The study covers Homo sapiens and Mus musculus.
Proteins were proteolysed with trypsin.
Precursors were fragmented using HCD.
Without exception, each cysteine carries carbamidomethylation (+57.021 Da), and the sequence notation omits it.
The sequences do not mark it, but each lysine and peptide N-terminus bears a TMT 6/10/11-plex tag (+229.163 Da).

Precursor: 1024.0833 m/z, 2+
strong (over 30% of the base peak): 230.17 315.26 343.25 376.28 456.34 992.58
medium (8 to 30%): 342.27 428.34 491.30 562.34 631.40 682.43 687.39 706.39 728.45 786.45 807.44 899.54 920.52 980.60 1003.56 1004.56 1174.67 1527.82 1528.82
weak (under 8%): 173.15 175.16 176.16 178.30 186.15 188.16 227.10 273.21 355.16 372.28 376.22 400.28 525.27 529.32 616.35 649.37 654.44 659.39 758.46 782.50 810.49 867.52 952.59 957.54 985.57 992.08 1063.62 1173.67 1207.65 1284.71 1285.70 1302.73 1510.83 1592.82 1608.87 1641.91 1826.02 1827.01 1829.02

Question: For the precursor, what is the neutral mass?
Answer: 2046.152 Da. Working: subtract the proton mass 1.00728 from the m/z, then multiply by 2.

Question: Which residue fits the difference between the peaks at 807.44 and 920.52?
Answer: Taking the difference yields 113.08, in agreement with leucine or isoleucine (L/I), residue mass 113.08.

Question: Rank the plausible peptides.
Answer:
- ILPEQGLM(+15.99)LTGSADK: 99%

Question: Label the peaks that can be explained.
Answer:
- y1, 376.28
- y2, 491.30
- y3, 562.34
- y4, 649.37
- y5, 706.39
- y6, 807.44
- y7, 920.52
- b1, 343.25
- b2, 456.34
- b4, 682.43
- b5, 810.49
- b6, 867.52
- b7, 980.60
- y8-CH4SO, 1003.56
- y10-CH4SO, 1173.67
- y13-CH4SO, 1527.82
- a1, 315.26
- a2, 428.34
- a4, 654.44
- a5, 782.50
- precursor-CH4SO(2+), 992.08
- int(PE), 227.10
- int(PEQ), 355.16
- int(PEQGL), 525.27
- cleaved tag, 230.17
- y8-CH4SO 13C, 1004.56
- y10-CH4SO 13C, 1174.67

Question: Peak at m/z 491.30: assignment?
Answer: At m/z 491.30 the ion is y2, which denotes the last 2 residues (DK), charge 1+.

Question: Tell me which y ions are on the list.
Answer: y1, y2, y3, y4, y5, y6 and y7.